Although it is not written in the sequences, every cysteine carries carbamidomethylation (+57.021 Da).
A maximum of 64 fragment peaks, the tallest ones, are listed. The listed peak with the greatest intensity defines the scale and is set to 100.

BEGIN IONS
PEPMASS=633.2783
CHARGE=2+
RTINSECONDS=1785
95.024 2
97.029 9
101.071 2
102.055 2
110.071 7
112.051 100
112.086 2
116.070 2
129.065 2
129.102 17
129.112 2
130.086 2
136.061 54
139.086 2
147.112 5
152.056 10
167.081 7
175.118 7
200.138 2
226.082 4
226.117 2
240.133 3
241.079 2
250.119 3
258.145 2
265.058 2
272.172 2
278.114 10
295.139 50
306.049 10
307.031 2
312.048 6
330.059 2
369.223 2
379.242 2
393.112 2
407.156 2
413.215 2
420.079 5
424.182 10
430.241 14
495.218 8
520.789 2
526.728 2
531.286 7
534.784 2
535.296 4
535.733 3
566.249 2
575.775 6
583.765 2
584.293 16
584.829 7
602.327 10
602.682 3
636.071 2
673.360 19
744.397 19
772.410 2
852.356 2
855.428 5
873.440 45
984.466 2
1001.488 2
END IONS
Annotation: 101.07 [Q immonium]; 102.06 [E immonium]; 112.09 [R-NH3 immonium]; 129.11 [R immonium]; 167.08 [b2-H3PO4]; 175.12 [y1]; 226.12 [int(PQ)]; 265.06 [b2]; 295.14 [b3-H3PO4]; 393.11 [b3]; 413.22 [y4-NH3]; 424.18 [b4-H3PO4]; 430.24 [y4]; 495.22 [b5-H3PO4]; 531.29 [y5]; 584.29 [prec-H3PO4++]; 602.33 [y6]; 673.36 [y7]; 744.40 [y8]; 855.43 [y9-H2O]; 873.44 [y9]; 984.47 [y10-NH3]; 1001.49 [y10]
Top candidate: S[Phospho]PQEAAATPGTR - near certain, 99%
Formula: C48H81N16O22P
Calculated mass: 1264.5449 Da
Precursor error: -2.2 ppm
Explained intensity: 44%
Backbone bonds with an ion: 8 of 11
Measured neutral mass: 1264.542 Da
Stretches of unproven order: S1-P2, P9-T11

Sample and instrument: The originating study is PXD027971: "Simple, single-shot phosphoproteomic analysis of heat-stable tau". Species in the dataset: Macaca mulatta and Rattus norvegicus. Conditions of this sample: material: dorsolateral prefrontal cortex; time: 25.3 years of age; age group: aged; extract: heat-stable fraction, TiO2 phosphopeptide enrichment. The peptides result from digestion with trypsin. The spectra were recorded on Q Exactive.